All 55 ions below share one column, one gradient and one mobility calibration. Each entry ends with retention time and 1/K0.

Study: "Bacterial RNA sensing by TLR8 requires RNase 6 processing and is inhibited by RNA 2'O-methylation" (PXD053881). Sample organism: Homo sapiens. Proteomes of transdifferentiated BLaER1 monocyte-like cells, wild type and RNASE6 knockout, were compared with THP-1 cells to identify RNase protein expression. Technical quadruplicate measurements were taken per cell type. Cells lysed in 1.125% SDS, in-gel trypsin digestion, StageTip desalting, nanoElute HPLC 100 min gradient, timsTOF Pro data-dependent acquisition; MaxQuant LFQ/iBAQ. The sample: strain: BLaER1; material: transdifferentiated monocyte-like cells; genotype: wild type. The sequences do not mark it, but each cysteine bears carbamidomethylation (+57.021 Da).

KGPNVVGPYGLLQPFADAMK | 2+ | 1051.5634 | 84.2 min | 1.230
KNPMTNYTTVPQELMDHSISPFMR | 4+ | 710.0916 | 80.2 min | 0.938
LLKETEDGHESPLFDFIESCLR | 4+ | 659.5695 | 86.2 min | 0.796
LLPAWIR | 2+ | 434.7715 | 62.6 min | 0.772
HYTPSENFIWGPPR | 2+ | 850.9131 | 57.0 min | 1.035
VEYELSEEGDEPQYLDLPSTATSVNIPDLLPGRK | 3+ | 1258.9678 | 86.2 min | 1.118
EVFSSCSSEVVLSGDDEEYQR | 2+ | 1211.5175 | 59.0 min | 1.221
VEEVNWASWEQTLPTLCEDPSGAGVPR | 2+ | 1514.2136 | 87.1 min | 1.416
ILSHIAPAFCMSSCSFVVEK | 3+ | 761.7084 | 72.4 min | 0.911
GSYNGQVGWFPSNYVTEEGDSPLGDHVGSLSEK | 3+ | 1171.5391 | 78.7 min | 1.057
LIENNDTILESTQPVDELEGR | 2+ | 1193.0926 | 72.3 min | 1.245
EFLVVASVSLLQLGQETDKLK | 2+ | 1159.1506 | 88.8 min | 1.453
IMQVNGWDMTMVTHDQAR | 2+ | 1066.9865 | 66.9 min | 1.235
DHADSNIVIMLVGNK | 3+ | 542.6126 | 72.4 min | 0.817
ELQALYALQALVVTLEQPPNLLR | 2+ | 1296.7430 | 95.4 min | 1.518
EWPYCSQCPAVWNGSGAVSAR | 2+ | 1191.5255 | 68.4 min | 1.249
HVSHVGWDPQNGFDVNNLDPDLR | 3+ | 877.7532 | 70.4 min | 0.950
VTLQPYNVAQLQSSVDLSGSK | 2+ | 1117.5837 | 74.4 min | 1.234
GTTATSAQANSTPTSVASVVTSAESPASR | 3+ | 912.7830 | 58.8 min | 0.995
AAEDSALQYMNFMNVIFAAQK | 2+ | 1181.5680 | 93.9 min | 1.266
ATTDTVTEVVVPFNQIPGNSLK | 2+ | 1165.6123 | 79.1 min | 1.270
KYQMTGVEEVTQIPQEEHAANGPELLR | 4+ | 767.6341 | 65.4 min | 0.987
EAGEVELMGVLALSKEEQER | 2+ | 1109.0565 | 76.7 min | 1.378
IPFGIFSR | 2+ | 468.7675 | 69.6 min | 0.803
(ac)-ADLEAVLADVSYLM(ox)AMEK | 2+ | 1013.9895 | 95.4 min | 1.271
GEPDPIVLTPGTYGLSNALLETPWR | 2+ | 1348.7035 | 90.6 min | 1.370
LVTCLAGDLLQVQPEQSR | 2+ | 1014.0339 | 76.1 min | 1.162
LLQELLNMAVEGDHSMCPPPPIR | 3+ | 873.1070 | 86.9 min | 1.004
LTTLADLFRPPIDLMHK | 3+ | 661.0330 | 85.9 min | 0.900
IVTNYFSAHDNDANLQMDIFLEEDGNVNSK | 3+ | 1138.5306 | 82.0 min | 1.069
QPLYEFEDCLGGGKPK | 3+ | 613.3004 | 54.8 min | 0.886
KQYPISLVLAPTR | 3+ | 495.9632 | 58.8 min | 0.818
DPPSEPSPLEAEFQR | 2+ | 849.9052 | 59.8 min | 1.037
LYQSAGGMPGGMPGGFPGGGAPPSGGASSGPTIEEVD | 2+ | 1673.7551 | 79.9 min | 1.458
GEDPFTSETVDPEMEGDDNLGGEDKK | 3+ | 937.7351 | 59.1 min | 0.949
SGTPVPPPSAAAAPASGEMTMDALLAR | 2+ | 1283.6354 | 78.1 min | 1.355
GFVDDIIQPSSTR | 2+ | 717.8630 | 63.4 min | 0.970
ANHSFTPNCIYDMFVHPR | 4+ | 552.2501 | 75.2 min | 0.801
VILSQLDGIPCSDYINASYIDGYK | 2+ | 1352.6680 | 85.0 min | 1.344
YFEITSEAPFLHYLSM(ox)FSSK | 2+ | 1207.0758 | 89.7 min | 1.275
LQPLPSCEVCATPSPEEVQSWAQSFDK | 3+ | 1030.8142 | 85.6 min | 1.038
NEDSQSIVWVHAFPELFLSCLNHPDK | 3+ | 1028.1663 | 89.1 min | 1.207
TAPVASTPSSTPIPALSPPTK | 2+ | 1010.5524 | 61.0 min | 1.165
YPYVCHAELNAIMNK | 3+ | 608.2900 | 56.8 min | 0.839
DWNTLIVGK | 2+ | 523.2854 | 65.5 min | 0.848
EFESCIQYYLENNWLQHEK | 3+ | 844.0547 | 85.1 min | 1.025
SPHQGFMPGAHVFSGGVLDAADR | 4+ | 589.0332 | 61.4 min | 0.819
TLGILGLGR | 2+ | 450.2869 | 64.3 min | 0.816
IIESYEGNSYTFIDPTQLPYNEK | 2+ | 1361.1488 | 79.1 min | 1.317
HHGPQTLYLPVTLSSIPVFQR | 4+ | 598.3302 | 82.7 min | 0.931
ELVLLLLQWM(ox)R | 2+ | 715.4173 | 91.3 min | 0.985
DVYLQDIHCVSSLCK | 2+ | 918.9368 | 61.3 min | 1.152
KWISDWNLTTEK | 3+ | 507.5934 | 56.5 min | 0.713
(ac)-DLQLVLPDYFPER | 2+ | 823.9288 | 90.3 min | 1.039
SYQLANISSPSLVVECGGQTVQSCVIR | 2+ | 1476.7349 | 78.4 min | 1.411